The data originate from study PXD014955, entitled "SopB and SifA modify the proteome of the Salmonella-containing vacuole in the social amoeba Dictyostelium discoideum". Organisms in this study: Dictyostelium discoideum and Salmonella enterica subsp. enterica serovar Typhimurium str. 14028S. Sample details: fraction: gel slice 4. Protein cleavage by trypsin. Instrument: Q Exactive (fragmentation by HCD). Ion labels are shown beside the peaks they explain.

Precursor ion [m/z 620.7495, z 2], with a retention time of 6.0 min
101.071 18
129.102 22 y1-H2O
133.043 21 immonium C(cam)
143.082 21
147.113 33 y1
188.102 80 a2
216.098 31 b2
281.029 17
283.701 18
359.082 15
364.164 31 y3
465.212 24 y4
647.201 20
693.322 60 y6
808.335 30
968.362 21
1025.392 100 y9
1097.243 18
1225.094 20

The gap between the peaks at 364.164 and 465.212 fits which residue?
Measured gap 101.048 versus residue mass 101.048: a match to threonine (T).

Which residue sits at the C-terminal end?
Residue: lysine (K).

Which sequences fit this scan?
1) NTGC(+57.02)DDLTGC(+57.02)K (0.99)

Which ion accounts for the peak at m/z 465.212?
m/z 465.212 is due to y4, that is, the last 4 residues (TGCK), charge 1+.